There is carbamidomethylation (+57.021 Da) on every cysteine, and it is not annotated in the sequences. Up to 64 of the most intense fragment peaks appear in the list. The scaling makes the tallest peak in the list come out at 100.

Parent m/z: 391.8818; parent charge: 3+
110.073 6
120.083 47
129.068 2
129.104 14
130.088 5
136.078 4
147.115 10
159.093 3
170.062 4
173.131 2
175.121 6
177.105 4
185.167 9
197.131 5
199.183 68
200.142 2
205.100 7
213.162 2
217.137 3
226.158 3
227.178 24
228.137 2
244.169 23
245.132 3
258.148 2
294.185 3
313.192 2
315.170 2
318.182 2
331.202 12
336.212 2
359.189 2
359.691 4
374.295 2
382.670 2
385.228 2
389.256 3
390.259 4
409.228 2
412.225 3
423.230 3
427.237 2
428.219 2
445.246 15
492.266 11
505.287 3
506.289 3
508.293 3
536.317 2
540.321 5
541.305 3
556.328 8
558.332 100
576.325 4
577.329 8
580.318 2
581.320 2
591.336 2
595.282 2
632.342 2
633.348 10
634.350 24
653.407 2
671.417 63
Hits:
  AKPDPEIFEK 90%
Chemical formula: C54H84N12O17
Matched intensity: 15%
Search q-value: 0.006
Fragment assignments:
110.073 6 unassigned
120.083 47 immonium F
129.068 2 unassigned
129.104 14 y1-H2O
130.088 5 y1-NH3
136.078 4 unassigned
147.115 10 y1
159.093 3 unassigned
170.062 4 unassigned
173.131 2 unassigned
175.121 6 unassigned
177.105 4 unassigned
185.167 9 unassigned
197.131 5 unassigned
199.183 68 unassigned
200.142 2 b2
205.100 7 unassigned
213.162 2 unassigned
217.137 3 unassigned
226.158 3 unassigned
227.178 24 unassigned
228.137 2 unassigned
244.169 23 unassigned
245.132 3 unassigned
258.148 2 y2-H2O
294.185 3 unassigned
313.192 2 unassigned
315.170 2 unassigned
318.182 2 unassigned
331.202 12 unassigned
336.212 2 unassigned
359.189 2 unassigned
359.691 4 unassigned
374.295 2 unassigned
382.670 2 unassigned
385.228 2 unassigned
389.256 3 unassigned
390.259 4 unassigned
409.228 2 unassigned
412.225 3 b4
423.230 3 y3
427.237 2 unassigned
428.219 2 unassigned
445.246 15 unassigned
492.266 11 unassigned
505.287 3 unassigned
506.289 3 unassigned
508.293 3 unassigned
536.317 2 y4
540.321 5 unassigned
541.305 3 unassigned
556.328 8 unassigned
558.332 100 unassigned
576.325 4 unassigned
577.329 8 unassigned
580.318 2 unassigned
581.320 2 unassigned
591.336 2 unassigned
595.282 2 unassigned
632.342 2 unassigned
633.348 10 unassigned
634.350 24 unassigned
653.407 2 unassigned
671.417 63 unassigned

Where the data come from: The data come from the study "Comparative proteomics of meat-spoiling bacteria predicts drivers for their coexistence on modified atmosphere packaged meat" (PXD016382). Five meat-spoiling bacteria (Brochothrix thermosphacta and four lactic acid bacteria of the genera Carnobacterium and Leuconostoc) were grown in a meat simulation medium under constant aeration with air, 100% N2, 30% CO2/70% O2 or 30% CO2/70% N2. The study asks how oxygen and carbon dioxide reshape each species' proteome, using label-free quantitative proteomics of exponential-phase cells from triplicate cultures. Recorded for this sample: material: bacterial cells; medium: meat simulation medium; time: exponential growth phase. Proteins were cut into peptides with trypsin. The mass spectrometer used was Q Exactive HF-X, with HCD as the fragmentation method.